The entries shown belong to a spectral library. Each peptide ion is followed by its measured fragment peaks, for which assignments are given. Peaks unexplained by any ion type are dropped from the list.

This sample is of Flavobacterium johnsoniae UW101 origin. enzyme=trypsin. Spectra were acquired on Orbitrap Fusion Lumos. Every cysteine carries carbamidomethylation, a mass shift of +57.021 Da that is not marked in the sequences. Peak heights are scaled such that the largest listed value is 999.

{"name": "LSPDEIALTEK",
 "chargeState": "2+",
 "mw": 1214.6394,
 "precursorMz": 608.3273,
 "mz": [129.1019, 130.0860, 147.1125, 157.0970, 173.1282, 185.0919, 201.1232, 213.0869, 245.0767, 258.1452, 276.1554, 342.1297, 377.2030, 429.1615, 429.1974, 455.2137, 472.2757, 490.2872, 499.2631, 508.2694, 526.2498, 543.3154, 551.7870, 561.3242, 639.3350, 674.4082, 785.4406, 803.4506, 900.4657, 918.4777, 1015.5302, 1102.5632],
 "intensity": [90, 35, 127, 29, 322, 182, 198, 330, 42, 39, 76, 322, 233, 35, 36, 123, 29, 154, 58, 999, 122, 28, 50, 421, 92, 274, 60, 493, 58, 830, 584, 81],
 "ann": ["y1-H2O", "y1-NH3", "y1", "int SP-CO", "a2", "int SP", "b2", "int PD", "int DE", "y2-H2O", "y2", "int PDE", "y3", "int SPDE", "int DEIA", "int PDEI", "y4-H2O", "y4", "y9-H2O²⁺", "y9²⁺", "int PDEIA", "y5-H2O", "y10²⁺", "y5", "int PDEIAL", "y6", "y7-H2O", "y7", "y8-H2O", "y8", "y9", "y10"]}
Assignment confidence: 99%

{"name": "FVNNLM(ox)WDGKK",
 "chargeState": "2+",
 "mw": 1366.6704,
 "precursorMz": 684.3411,
 "mz": [120.0802, 129.1017, 130.0856, 147.1122, 219.1486, 229.0919, 233.1309, 247.1439, 261.1264, 332.2285, 342.1770, 447.2555, 475.2288, 633.3322, 652.3405, 716.3738, 780.3696, 829.4587, 893.4519, 1007.4948, 1057.5385, 1104.5193, 1121.5409],
 "intensity": [617, 204, 136, 211, 999, 110, 133, 266, 100, 182, 87, 85, 85, 107, 95, 132, 167, 100, 205, 135, 345, 102, 295],
 "ann": ["immonium F", "y1-H2O", "y1-NH3", "y1", "a2", "int NN", "int LM(ox)-CO", "b2", "int LM(ox)", "y3", "int NNL", "y4", "b4", "y5", "precursor-CH4SO²⁺", "y6-CH4SO", "y6", "y7-CH4SO", "y7", "y8", "y9-CH4SO", "y9-NH3", "y9"]}
Assignment confidence: 99%

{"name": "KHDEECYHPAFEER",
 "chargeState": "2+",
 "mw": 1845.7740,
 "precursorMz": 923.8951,
 "mz": [175.1190, 253.0939, 266.1608, 304.1612, 748.3632, 859.8481, 885.4223, 1048.4845, 1071.4331, 1099.4281, 1208.5106, 1337.5586, 1466.6050, 1581.6273],
 "intensity": [180, 136, 91, 214, 999, 426, 407, 224, 123, 206, 279, 200, 196, 368],
 "ann": ["y1", "int HD", "b2", "y2", "y6", "y13²⁺", "y7", "y8", "a8", "b8", "y9", "y10", "y11", "y12"]}
Assignment confidence: 99%